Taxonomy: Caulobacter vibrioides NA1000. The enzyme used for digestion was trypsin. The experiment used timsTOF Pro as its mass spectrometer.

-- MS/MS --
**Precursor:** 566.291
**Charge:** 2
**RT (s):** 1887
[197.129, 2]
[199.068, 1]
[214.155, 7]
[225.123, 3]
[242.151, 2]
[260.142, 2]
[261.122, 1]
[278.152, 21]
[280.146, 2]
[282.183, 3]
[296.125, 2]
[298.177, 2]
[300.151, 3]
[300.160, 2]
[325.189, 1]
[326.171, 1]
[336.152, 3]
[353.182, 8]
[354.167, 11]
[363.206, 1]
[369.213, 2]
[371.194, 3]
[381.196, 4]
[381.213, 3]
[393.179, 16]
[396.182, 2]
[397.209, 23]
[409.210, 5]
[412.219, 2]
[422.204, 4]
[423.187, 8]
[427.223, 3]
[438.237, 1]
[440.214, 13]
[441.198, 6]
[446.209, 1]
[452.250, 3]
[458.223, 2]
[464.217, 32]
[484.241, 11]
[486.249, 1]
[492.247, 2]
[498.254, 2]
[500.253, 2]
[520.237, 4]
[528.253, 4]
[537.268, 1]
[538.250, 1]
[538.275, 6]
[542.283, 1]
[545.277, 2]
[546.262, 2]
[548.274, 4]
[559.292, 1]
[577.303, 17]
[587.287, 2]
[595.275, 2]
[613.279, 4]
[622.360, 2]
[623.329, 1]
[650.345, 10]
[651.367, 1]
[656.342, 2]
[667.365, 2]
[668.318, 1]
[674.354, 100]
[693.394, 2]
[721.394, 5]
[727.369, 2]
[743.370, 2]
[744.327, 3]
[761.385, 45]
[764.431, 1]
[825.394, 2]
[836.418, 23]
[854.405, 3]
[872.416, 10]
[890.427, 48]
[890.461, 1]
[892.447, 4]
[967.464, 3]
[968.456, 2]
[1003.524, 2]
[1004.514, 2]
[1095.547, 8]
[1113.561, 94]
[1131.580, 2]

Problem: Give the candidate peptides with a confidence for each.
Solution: QIESPIADMK, 0.99

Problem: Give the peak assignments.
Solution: 278.152 y2, 393.179 y3, 464.217 y4, 577.303 y5, 674.354 y6, 761.385 y7, 381.196 y7++, 890.427 y8, 1003.524 y9, 242.151 b2, 371.194 b3, 458.223 b4, 260.142 y2-H2O, 261.122 y2-NH3, 446.209 y4-H2O, 559.292 y5-H2O, 280.146 y5-H2O++, 656.342 y6-H2O, 743.370 y7-H2O, 872.416 y8-H2O, 225.123 b2-NH3, 353.182 b3-H2O, 354.167 b3-NH3, 440.214 b4-H2O, 441.198 b4-NH3, 537.268 b5-H2O, 538.250 b5-NH3, 650.345 b6-H2O, 721.394 b7-H2O, 836.418 b8-H2O, 967.464 b9-H2O, 968.456 b9-NH3, 214.155 a2, 282.183 int PIA, 298.177 int SPI, 369.213 int SPIA, 397.209 int PIAD